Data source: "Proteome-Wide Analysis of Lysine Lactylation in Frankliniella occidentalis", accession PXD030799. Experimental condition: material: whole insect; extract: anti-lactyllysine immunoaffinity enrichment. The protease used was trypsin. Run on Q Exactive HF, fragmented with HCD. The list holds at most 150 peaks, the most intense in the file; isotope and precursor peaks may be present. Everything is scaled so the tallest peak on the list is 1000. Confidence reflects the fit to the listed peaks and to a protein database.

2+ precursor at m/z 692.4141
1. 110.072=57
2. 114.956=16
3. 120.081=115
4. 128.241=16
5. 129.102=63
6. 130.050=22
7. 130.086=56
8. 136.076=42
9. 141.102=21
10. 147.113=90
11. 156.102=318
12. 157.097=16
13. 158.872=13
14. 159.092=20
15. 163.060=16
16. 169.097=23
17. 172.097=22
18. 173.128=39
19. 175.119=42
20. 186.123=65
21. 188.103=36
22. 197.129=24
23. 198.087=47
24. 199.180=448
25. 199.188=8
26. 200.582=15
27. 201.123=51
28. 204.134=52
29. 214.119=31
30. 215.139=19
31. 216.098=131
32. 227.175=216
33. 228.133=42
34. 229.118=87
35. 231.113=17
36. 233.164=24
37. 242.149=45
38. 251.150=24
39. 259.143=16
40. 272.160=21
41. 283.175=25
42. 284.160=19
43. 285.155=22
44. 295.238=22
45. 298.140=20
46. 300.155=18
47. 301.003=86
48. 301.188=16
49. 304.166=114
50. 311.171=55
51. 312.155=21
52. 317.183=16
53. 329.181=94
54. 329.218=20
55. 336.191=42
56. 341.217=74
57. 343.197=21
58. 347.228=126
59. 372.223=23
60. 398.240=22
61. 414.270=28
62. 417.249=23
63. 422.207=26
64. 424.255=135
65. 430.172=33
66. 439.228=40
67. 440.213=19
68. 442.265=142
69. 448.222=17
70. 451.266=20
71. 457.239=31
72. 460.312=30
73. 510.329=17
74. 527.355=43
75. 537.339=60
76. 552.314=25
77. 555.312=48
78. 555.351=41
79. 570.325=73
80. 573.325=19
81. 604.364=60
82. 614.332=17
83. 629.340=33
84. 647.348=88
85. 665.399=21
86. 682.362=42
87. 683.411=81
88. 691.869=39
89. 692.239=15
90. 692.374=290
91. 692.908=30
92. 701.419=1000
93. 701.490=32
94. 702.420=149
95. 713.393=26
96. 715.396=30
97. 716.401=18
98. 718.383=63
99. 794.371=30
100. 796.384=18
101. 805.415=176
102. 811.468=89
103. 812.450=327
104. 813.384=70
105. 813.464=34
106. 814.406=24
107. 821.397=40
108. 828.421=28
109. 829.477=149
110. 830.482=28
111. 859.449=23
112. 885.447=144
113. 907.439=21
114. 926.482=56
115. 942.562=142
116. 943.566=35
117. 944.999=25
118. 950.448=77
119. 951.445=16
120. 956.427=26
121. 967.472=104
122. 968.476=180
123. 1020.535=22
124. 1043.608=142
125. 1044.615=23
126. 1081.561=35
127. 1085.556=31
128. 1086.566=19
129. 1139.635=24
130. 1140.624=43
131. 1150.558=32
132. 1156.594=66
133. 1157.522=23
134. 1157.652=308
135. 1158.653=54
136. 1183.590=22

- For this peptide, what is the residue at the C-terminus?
  Lysine, i.e. K.

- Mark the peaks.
  147.113 (y1 +K), 347.228 (y2 +K[+72.0211]), 460.312 (y3 +I), 604.364 (y5 +GS), 701.419 (y6 +P), 829.477 (y7 +Q), 942.562 (y8 +L), 1043.608 (y9 +T), 1157.652 (y10 +N), 227.175 (b2 +LI), 341.217 (b3 +N), 442.265 (b4 +T), 555.351 (b5 +L), 683.411 (b6 +Q), 129.102 (y1-H2O), 130.086 (y1-NH3), 329.218 (y2-H2O), 811.468 (y7-H2O), 812.450 (y7-NH3), 1139.635 (y10-H2O), 1140.624 (y10-NH3), 570.325 (y10-H2O 2+), 424.255 (b4-H2O), 537.339 (b5-H2O), 665.399 (b6-H2O), 199.180 (a2), 414.270 (a4), 527.355 (a5), 173.128 (internal SI-CO), 188.103 (internal NT-CO), 197.129 (internal TL-H2O), 198.087 (internal NT-H2O), 201.123 (internal SI), 215.139 (internal TL), 216.098 (internal NT), 228.133 (internal IN), 242.149 (internal LQ), 311.171 (internal INT-H2O), 329.181 (internal INT), 343.197 (internal TLQ), 457.239 (internal NTLQ), 555.312 (internal PGSIK[+72.0211]), 702.420 (y6 isotope), 830.482 (y7 isotope), 943.566 (y8 isotope), 1044.615 (y9 isotope), 1158.653 (y10 isotope)

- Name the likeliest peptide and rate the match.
  - LINTLQPGSIK[+72.0211]K	90%

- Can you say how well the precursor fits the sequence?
  The calculated value is m/z 692.4139, and the resulting error is +0.2 ppm.